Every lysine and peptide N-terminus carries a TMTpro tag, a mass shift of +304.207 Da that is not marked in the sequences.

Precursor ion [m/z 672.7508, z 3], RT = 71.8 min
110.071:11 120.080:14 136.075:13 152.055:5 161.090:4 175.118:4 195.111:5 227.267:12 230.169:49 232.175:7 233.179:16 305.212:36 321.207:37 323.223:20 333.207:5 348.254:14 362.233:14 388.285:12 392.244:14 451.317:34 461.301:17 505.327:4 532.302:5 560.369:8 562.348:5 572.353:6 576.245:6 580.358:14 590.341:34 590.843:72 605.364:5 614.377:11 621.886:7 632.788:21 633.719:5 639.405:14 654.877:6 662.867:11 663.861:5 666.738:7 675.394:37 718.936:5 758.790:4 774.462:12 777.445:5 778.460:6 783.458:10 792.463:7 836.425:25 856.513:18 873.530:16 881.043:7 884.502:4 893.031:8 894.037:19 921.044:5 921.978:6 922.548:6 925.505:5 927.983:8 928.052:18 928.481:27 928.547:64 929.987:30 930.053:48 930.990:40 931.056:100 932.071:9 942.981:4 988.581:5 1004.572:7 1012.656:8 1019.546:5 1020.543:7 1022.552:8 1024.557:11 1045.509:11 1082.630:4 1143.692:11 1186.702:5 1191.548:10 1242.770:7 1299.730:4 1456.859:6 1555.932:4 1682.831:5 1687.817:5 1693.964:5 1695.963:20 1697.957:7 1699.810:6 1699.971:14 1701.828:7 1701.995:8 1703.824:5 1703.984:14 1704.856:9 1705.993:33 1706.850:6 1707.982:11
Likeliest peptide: GVVDVVMKEK - 0.99
Elemental formula: C72[13C]21H161N15[15N]6O24S
Precursor error: +1.7 ppm
Matched intensity: 20%
Protein: Ribosome-releasing factor 2, mitochondrial (GFM2, Q969S9)
Location: 234-243
Neutral mass: 2015.231 Da
Fragment matches:
b4 675.394
whole tag 305.212
y1 451.317
b2 461.301
b6 873.530
y2 580.358
b1 362.233
b5 774.462
y4 1143.692
b9^2 783.458
b3 560.369
y3 1012.656
y5 1242.770
y5^2 621.886
b7 1004.572
prec-18^3 666.738
y4^2 572.353
y7 1456.859
y8^2 778.460
y2-18 562.348
b8^2 718.936
y8 1555.932

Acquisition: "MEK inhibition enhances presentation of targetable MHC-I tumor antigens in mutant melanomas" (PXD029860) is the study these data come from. The sample originates from Homo sapiens. MHC-I peptide immunoprecipitation from melanoma cell lines treated with MEK inhibitors (binimetinib or trametinib), multiplexed quantitative LC-MS/MS on Orbitrap Q Exactive HF-X or Orbitrap Exploris 480. Sample details: strain: SK-MEL-28; material: melanoma cells. Digestion enzyme: trypsin. For these measurements the instrument was Orbitrap Exploris 480 and fragmentation was done by HCD.